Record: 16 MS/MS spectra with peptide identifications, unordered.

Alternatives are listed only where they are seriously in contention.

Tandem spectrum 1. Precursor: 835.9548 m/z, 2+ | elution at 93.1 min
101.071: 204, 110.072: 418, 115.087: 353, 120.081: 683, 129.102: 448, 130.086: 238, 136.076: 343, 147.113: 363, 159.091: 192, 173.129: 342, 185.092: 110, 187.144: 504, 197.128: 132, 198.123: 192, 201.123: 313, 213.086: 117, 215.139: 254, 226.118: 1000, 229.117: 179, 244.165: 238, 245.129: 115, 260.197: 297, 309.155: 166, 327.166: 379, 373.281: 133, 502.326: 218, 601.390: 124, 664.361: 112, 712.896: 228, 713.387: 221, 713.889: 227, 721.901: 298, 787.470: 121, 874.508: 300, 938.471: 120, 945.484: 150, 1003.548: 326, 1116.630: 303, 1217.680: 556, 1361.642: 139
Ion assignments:
m/z 101.071: imm. Q
m/z 129.102: y1-H2O
m/z 130.086: y1-NH3
m/z 147.113: y1
m/z 159.091: imm. W
m/z 185.092: int. DP-CO
m/z 187.144: int. TL-CO
m/z 197.128: int. TL-H2O
m/z 198.123: int. PQ-CO
m/z 201.123: a2
m/z 213.086: int. DP
m/z 215.139: int. TL
m/z 226.118: int. PQ
m/z 229.117: b2
m/z 260.197: y2
m/z 309.155: int. PQT-H2O
m/z 327.166: int. PQT
m/z 373.281: y3
m/z 502.326: y4
m/z 601.390: y5
m/z 664.361: y11-H2O^2+
m/z 712.896: y12-H2O^2+
m/z 713.387: y12-NH3^2+
m/z 713.889: y12-NH3^2+ M+1
m/z 721.901: y12^2+
m/z 787.470: y6
m/z 874.508: y7
m/z 1003.548: y8
m/z 1116.630: y9
m/z 1217.680: y10
Putative peptide: IDPQTLESWVEILK (confidence 99%)

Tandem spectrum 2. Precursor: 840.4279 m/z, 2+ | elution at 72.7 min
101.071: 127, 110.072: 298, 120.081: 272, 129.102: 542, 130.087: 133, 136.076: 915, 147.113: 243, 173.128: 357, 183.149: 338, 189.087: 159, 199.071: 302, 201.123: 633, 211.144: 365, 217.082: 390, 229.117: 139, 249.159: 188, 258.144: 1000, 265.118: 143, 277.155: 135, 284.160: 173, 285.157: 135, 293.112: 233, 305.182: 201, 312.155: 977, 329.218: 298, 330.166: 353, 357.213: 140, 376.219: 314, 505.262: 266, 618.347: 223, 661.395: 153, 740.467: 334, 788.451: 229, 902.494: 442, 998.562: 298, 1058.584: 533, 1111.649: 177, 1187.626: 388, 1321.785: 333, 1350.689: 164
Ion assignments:
m/z 129.102: y1-H2O
m/z 130.087: y1-NH3
m/z 136.076: imm. Y
m/z 147.113: y1
m/z 189.087: a2
m/z 199.071: b2-H2O
m/z 201.123: y2-NH3
m/z 217.082: b2
m/z 249.159: int. LY-CO
m/z 265.118: int. YE-CO
m/z 277.155: int. LY
m/z 285.157: int. NGL
m/z 293.112: int. YE
m/z 305.182: y3
m/z 312.155: b3-H2O
m/z 330.166: b3
m/z 376.219: y4
m/z 505.262: y5
m/z 618.347: y6
m/z 788.451: y8
m/z 902.494: y9
m/z 1058.584: y11
m/z 1187.626: y12
m/z 1350.689: y13
Putative peptide: DTLYEGVNGLLEASAK (confidence 99%)

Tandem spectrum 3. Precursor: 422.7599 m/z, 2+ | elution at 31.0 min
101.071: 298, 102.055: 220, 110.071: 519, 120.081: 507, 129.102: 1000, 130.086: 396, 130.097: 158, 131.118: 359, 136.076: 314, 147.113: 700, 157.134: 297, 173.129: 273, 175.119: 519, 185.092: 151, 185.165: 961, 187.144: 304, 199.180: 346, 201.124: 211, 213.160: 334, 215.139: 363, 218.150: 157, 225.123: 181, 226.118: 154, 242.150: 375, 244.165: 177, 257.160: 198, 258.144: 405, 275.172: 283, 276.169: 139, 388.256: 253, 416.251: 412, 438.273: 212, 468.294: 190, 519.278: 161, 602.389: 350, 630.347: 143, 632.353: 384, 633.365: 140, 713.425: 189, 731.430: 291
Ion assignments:
m/z 102.055: imm. E
m/z 129.102: y1-H2O
m/z 130.086: y1-NH3
m/z 147.113: y1
m/z 185.165: a2
m/z 201.124: y2-NH3
m/z 213.160: b2
m/z 218.150: y2
m/z 519.278: y5
Putative peptide: VLITEAAK (confidence 98%)

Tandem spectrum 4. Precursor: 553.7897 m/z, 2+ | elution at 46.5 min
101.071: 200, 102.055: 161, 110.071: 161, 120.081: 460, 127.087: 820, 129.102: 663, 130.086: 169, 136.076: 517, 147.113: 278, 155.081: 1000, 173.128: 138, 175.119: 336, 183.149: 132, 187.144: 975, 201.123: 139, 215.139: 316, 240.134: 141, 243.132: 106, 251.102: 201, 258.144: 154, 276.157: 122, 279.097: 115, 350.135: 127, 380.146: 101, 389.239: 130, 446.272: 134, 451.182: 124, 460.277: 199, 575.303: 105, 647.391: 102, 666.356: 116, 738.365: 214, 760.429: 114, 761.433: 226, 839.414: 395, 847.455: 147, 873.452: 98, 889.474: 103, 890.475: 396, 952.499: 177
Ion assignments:
m/z 102.055: imm. E
m/z 127.087: a2
m/z 129.102: y1-H2O
m/z 130.086: y1-NH3
m/z 136.076: imm. Y
m/z 147.113: y1
m/z 155.081: b2
m/z 187.144: int. LT-CO
m/z 215.139: int. LT
m/z 243.132: int. LE
m/z 251.102: int. YD-CO
m/z 258.144: y2-H2O
m/z 276.157: y2
m/z 279.097: int. YD
m/z 350.135: int. YDA
m/z 380.146: int. TYD
m/z 389.239: y3
m/z 451.182: int. TYDA
m/z 460.277: y4
m/z 575.303: y5
m/z 738.365: y6
m/z 839.414: y7
m/z 952.499: y8
Putative peptide: GPLTYDALEK (confidence 99%)

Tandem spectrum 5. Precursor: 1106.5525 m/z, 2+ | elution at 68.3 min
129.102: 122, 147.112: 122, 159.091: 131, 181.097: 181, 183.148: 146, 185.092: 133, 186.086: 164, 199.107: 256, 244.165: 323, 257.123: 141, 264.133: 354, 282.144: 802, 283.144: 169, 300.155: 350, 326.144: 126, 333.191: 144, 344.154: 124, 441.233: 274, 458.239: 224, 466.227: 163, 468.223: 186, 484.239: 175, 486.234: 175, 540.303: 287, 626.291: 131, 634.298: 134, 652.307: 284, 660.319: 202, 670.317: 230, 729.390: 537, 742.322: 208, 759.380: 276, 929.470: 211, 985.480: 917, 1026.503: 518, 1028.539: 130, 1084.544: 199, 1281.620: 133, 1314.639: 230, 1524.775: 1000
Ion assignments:
m/z 129.102: y1-H2O
m/z 147.112: y1
m/z 159.091: imm. W
m/z 186.086: b2
m/z 257.123: b3
m/z 326.144: b4-H2O
m/z 333.191: y2
m/z 344.154: b4
m/z 729.390: y6
m/z 929.470: y8
m/z 1028.539: y9
Putative peptide: NAASAGNGAGSAAALVAEPEGIWK (confidence 90%)

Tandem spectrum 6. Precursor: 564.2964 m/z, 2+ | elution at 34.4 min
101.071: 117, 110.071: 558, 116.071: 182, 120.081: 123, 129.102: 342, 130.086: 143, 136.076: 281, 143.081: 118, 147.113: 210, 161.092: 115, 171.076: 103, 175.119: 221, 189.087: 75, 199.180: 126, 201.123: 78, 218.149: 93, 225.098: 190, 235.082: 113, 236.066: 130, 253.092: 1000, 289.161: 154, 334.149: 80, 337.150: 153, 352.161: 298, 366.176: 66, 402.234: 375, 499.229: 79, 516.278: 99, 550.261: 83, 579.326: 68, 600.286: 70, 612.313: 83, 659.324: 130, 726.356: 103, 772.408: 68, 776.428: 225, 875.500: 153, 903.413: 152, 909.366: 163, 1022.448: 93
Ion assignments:
m/z 110.071: imm. H
m/z 120.081: imm. F
m/z 129.102: y1-H2O
m/z 130.086: y1-NH3
m/z 147.113: y1
m/z 201.123: y2-NH3
m/z 218.149: y2
m/z 225.098: a2
m/z 235.082: b2-H2O
m/z 253.092: b2
m/z 334.149: b3-H2O
m/z 352.161: b3
m/z 402.234: y4
m/z 499.229: b4
m/z 516.278: y5
m/z 612.313: b5
m/z 726.356: b6
m/z 776.428: y7
m/z 875.500: y8
Putative peptide: DHVFLNPSAK (confidence 99%)

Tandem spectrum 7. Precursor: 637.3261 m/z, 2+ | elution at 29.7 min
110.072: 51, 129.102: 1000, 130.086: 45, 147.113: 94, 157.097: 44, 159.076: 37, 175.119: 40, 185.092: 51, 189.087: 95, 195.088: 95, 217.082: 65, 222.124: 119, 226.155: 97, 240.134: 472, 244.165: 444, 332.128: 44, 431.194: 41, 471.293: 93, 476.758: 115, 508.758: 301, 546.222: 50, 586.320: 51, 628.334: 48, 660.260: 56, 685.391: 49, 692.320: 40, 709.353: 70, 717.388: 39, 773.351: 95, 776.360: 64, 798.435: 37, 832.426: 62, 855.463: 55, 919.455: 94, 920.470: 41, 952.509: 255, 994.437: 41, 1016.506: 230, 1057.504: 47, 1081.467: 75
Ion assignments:
m/z 129.102: y1-H2O
m/z 130.086: y1-NH3
m/z 147.113: y1
m/z 226.155: y2-H2O
m/z 240.134: b2-H2O
m/z 244.165: y2
m/z 332.128: int. PSM[+15.9949]
m/z 431.194: int. PSM[+15.9949]V
m/z 471.293: y4
m/z 476.758: y9-CH4SO^2+
m/z 508.758: y9^2+
m/z 546.222: int. PSM[+15.9949]VD
m/z 586.320: y5
m/z 685.391: y6
m/z 832.426: y7
m/z 919.455: y8
m/z 952.509: y9-CH4SO
m/z 1016.506: y9
Putative peptide: EKPSM[+15.9949]VDNLPK (confidence 99%)

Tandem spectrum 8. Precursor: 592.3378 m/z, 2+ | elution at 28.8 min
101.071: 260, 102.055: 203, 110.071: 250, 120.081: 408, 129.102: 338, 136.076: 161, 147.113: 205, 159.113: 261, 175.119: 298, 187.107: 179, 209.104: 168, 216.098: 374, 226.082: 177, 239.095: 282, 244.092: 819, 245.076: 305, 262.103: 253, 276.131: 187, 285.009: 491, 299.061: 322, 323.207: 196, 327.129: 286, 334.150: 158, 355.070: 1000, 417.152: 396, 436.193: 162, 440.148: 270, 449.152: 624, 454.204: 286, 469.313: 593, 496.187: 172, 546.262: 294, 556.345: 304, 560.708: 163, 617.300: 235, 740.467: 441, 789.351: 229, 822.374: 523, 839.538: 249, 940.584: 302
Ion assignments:
m/z 102.055: imm. E
m/z 129.102: y1-H2O
m/z 147.113: y1
m/z 216.098: a2
m/z 226.082: b2-H2O
m/z 244.092: b2
m/z 323.207: int. PPK
m/z 327.129: b3-H2O
m/z 469.313: y4
m/z 556.345: y5
m/z 740.467: y7
m/z 839.538: y8
m/z 940.584: y9
Putative peptide: NETVAISPPKK (confidence 99%)

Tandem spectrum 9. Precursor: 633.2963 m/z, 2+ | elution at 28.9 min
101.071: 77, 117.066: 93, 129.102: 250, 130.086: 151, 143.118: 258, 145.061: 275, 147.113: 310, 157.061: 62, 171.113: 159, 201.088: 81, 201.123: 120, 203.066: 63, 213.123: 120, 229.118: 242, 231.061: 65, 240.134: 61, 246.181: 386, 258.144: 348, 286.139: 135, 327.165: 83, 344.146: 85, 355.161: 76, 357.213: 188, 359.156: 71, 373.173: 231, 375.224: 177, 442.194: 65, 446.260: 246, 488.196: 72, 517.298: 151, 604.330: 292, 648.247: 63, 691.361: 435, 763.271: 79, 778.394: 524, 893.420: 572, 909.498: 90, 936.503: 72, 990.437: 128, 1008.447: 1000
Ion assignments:
m/z 117.066: a2
m/z 129.102: y1-H2O
m/z 130.086: y1-NH3
m/z 143.118: int. GL-CO
m/z 145.061: b2
m/z 147.113: y1
m/z 171.113: int. GL
m/z 201.088: int. AE
m/z 201.123: int. LD-CO
m/z 203.066: int. DS
m/z 229.118: int. LD
m/z 231.061: int. DD
m/z 240.134: b3-H2O
m/z 246.181: y2
m/z 258.144: b3
m/z 286.139: int. GLD
m/z 344.146: int. LDD
m/z 355.161: b4-H2O
m/z 357.213: y3-H2O
m/z 359.156: int. SAAE
m/z 373.173: b4
m/z 375.224: y3
m/z 446.260: y4
m/z 488.196: b5
m/z 517.298: y5
m/z 604.330: y6
m/z 691.361: y7
m/z 778.394: y8
m/z 893.420: y9
m/z 990.437: y10-H2O
m/z 1008.447: y10
Putative peptide: SGLDDSSSAAEVK (confidence 99%)

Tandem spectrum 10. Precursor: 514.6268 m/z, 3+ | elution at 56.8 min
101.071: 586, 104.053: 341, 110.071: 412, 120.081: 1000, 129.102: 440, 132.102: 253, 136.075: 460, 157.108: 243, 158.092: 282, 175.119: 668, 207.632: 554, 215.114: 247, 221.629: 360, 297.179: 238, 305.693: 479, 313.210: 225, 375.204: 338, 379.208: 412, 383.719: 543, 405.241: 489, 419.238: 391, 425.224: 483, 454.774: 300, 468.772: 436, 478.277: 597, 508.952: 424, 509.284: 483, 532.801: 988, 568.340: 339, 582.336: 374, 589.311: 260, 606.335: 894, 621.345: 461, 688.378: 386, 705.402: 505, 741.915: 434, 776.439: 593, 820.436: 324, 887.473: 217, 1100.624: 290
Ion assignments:
m/z 101.071: imm. Q
m/z 120.081: imm. F
m/z 157.108: b2^2+
m/z 158.092: y1-NH3
m/z 175.119: y1
m/z 215.114: y2-NH3
m/z 221.629: b3^2+
m/z 313.210: b2
m/z 375.204: b6-NH3^2+
m/z 379.208: y3
m/z 383.719: b6^2+
m/z 419.238: b7^2+
m/z 425.224: b3-NH3
m/z 468.772: b8^2+
m/z 478.277: y4
m/z 508.952: p-NH3^3+
m/z 509.284: p-NH3^3+ M+1
m/z 532.801: b9^2+
m/z 582.336: b10^2+
m/z 589.311: y5-NH3
m/z 606.335: y5
m/z 621.345: b5-NH3
m/z 688.378: y6-NH3
m/z 705.402: y6
m/z 776.439: y7
m/z 820.436: b7-NH3
m/z 887.473: y8-NH3
m/z 1100.624: y10
Putative peptide: RREPVQAVQVFGR (confidence 99%)

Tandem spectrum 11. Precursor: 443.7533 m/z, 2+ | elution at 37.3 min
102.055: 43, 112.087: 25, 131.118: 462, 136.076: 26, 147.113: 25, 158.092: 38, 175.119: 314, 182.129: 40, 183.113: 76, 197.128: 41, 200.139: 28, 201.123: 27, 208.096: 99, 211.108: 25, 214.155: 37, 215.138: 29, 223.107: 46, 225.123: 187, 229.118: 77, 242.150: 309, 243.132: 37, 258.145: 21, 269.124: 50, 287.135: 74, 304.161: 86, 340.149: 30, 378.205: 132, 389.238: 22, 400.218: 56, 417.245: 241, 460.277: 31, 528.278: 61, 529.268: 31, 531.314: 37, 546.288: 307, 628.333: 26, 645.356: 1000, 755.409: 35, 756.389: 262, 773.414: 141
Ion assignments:
m/z 102.055: imm. E
m/z 112.087: imm. R-NH3
m/z 158.092: y1-NH3
m/z 175.119: y1
m/z 201.123: int. VE-CO
m/z 211.108: int. VE-H2O
m/z 214.155: a2
m/z 215.138: int. EI-CO
m/z 225.123: b2-NH3
m/z 229.118: int. VE
m/z 242.150: b2
m/z 243.132: int. EI
m/z 287.135: y2-NH3
m/z 304.161: y2
m/z 378.205: y6-H2O^2+
m/z 400.218: y3-NH3
m/z 417.245: y3
m/z 528.278: y4-H2O
m/z 546.288: y4
m/z 628.333: y5-NH3
m/z 645.356: y5
m/z 755.409: y6-H2O
m/z 756.389: y6-NH3
m/z 773.414: y6
Putative peptide: LQVEIER (confidence 99%)

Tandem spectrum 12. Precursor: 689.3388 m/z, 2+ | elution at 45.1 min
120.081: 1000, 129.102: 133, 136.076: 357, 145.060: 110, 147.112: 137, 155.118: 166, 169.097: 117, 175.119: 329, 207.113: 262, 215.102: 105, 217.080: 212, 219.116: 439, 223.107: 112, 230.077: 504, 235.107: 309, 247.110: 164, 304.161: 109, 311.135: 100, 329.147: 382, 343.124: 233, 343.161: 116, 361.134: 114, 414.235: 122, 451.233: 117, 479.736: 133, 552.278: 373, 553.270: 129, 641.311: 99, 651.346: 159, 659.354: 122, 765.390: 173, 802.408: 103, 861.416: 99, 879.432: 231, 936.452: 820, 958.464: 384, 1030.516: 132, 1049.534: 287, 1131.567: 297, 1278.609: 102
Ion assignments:
m/z 175.119: y1
m/z 219.116: a2
m/z 247.110: b2
m/z 304.161: y2
m/z 641.311: b6-CH4SO
m/z 802.408: y6
m/z 1030.516: y8
m/z 1131.567: y9
Putative peptide: M[+15.9949]VTDLEQQIER (confidence 99%)

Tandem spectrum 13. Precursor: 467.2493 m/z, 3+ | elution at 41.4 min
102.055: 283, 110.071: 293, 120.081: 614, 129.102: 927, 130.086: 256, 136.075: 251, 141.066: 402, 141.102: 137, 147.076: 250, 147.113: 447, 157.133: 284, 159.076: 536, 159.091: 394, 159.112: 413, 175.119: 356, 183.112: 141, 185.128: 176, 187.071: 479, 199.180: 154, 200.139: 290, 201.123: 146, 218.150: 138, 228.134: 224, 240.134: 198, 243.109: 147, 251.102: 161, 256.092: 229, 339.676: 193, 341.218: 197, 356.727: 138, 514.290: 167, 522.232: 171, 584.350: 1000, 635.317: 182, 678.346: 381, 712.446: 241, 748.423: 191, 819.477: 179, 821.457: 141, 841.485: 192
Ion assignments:
m/z 102.055: imm. E
m/z 159.076: a2
m/z 159.091: imm. W
m/z 175.119: y1
m/z 187.071: b2
m/z 256.092: b3-H2O
m/z 356.727: y6^2+
m/z 514.290: y8^2+
m/z 584.350: y5
m/z 712.446: y6
m/z 841.485: y7
Putative peptide: GESVWEKPQALR (confidence 99%)

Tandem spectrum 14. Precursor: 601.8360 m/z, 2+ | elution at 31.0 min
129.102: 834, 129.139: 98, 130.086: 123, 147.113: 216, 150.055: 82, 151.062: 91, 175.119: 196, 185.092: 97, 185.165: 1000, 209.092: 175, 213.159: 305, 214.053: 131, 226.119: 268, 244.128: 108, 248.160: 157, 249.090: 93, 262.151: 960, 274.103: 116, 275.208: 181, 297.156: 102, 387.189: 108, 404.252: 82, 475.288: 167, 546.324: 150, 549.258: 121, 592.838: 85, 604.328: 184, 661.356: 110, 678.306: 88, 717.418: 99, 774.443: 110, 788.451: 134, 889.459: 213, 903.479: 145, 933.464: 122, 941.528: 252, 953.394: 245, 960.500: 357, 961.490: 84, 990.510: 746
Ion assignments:
m/z 129.102: y1-H2O
m/z 130.086: y1-NH3
m/z 147.113: y1
m/z 185.165: a2
m/z 213.159: b2
m/z 274.103: int. SDA
m/z 275.208: y2
m/z 387.189: int. LSDA
m/z 404.252: y3
m/z 475.288: y4
m/z 604.328: y5
m/z 717.418: y6
m/z 788.451: y7
m/z 903.479: y8
m/z 990.510: y9
Putative peptide: VLSDAIEAEKK (confidence 99%)

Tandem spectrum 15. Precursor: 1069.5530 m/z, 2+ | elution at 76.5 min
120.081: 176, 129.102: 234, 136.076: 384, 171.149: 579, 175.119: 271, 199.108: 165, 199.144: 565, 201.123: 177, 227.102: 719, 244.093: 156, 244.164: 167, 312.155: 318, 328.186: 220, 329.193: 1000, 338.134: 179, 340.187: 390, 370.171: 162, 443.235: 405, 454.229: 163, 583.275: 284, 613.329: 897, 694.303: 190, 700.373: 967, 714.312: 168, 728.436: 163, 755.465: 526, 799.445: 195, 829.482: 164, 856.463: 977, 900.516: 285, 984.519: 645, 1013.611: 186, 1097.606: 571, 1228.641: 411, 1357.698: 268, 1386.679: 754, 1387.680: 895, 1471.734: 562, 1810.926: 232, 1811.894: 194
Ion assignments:
m/z 171.149: a2
m/z 175.119: y1
m/z 199.108: int. EP-CO
m/z 199.144: b2
m/z 201.123: int. SL
m/z 227.102: int. EP
m/z 244.093: int. NE
m/z 328.186: b3
m/z 329.193: y3
m/z 340.187: int. PEI
m/z 443.235: y4
m/z 454.229: int. PEIN
m/z 583.275: int. PEINE
m/z 700.373: y7
m/z 714.312: int. PEINEM
m/z 799.445: y8
m/z 856.463: y9
m/z 984.519: y10
m/z 1097.606: y11
m/z 1228.641: y12
m/z 1357.698: y13
m/z 1471.734: y14
Putative peptide: VVEPEINEMLQGVGSLNPGR (confidence 99%)

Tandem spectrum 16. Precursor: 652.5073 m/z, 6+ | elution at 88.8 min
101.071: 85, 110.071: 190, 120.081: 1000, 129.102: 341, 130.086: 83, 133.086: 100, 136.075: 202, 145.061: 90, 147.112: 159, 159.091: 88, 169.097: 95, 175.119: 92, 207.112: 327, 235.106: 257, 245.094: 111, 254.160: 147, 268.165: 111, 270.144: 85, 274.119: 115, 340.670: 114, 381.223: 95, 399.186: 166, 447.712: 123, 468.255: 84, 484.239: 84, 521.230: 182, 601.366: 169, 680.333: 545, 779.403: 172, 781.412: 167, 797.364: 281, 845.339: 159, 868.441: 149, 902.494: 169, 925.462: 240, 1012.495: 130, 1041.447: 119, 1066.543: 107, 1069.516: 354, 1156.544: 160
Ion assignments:
m/z 101.071: imm. Q
m/z 110.071: imm. H
m/z 129.102: y1-H2O
m/z 130.086: y1-NH3
m/z 136.075: imm. Y
m/z 147.112: y1
m/z 254.160: b2
m/z 268.165: int. PGI
m/z 270.144: int. TPA
m/z 340.670: y6^2+
m/z 381.223: y3
m/z 399.186: b6^2+
m/z 447.712: b7^2+
m/z 468.255: y4
m/z 484.239: int. PGITD
m/z 521.230: b8^2+
m/z 680.333: y6
m/z 779.403: y7
m/z 797.364: b6
m/z 1041.447: b8
m/z 1066.543: y10
Putative peptide: RPHDYQPM[+15.9949]PGITDTPAIKPAVVSSGVISTVVPDSPHK (confidence 90%)

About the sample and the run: The sample was prepared from Drosophila melanogaster. The protease here was trypsin. Data were collected with HCD fragmentation on Q Exactive.